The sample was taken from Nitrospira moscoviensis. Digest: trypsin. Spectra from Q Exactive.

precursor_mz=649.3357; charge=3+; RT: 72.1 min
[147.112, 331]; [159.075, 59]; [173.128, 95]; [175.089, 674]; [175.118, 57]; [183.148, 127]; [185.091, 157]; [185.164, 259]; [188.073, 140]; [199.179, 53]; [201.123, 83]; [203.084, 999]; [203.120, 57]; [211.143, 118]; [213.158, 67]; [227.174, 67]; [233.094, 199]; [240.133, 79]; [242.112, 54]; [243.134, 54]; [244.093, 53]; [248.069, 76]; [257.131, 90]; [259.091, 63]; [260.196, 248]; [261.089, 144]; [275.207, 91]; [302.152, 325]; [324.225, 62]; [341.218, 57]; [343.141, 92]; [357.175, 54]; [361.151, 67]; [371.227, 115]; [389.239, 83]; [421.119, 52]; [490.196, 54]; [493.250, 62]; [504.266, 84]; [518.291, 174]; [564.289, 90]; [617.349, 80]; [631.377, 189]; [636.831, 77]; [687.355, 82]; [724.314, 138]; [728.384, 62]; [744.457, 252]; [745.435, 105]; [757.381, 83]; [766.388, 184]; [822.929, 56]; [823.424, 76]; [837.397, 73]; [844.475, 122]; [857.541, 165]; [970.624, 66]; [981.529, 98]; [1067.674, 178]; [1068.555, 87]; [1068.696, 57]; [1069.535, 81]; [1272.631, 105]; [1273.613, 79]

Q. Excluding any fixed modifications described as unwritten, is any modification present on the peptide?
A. No, none to report.

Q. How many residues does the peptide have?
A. The peptide is 18 residues long.

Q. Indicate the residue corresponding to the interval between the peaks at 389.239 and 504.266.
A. Between the peaks lies a gap of 115.027, matching aspartate (D), for which the residue mass is 115.027.

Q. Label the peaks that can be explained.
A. {"y1": 147.112, "internal-GT": 159.075, "a2": 175.089, "internal-VI-CO": 185.164, "b2": 203.084, "internal-VI": 213.158, "internal-EL": 243.134, "y2": 260.196, "b3": 302.152, "internal-VQL": 341.218, "internal-QLD": 357.175, "y3-H2O": 371.227, "y3": 389.239, "y4": 504.266, "y5": 617.349, "y11 2+": 636.831, "y12 2+": 687.355, "y6-NH3": 728.384, "y14-H2O 2+": 757.381, "y14 2+": 766.388, "y15 2+": 822.929, "y15 2+ iso1": 823.424, "y7": 844.475, "y8": 981.529, "y9": 1068.555}

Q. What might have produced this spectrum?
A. AMVIGTTGFSHVQLDELK
Confidence: 0.99
Competing matches: none in contention

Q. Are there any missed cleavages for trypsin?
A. Missed cleavages: none.